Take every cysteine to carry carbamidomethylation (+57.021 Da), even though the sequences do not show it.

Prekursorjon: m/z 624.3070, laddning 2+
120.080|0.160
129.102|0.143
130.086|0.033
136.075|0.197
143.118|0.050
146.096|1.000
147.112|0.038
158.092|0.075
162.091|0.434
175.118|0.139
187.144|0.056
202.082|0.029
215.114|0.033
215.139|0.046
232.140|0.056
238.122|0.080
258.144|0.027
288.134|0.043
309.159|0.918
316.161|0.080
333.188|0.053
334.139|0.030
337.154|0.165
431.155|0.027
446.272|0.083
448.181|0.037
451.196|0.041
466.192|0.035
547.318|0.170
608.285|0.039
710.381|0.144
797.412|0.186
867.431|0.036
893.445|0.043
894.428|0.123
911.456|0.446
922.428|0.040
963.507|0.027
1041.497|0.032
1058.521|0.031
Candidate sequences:
  [Delta:H(2)C(2)]-YFNSYTLTGR [likely]
Measured neutral mass: 1246.599 Da
Fragment ions:
ion	m/z
Imm-F	120.080
Imm-Y	136.075
y1-NH3	158.092
a1	162.091
y1	175.118
internal TL-CO	187.144
internal NS	202.082
y2-NH3	215.114
internal TL	215.139
y2	232.140
a2	309.159
y3-NH3	316.161
y3	333.188
b2	337.154
y4	446.272
b3	451.196
internal NSYT	466.192
y5	547.318
y6	710.381
y7	797.412
y8-H2O	893.445
y8-NH3	894.428
y8	911.456
y9-NH3	1041.497
y9	1058.521

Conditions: Sample from Homo sapiens. The sample: strain: OCI-AML5; material: cells. Enzymatic digestion was performed using trypsin. The peptide ions were fragmented by HCD; the mass spectrometer was Q Exactive HF.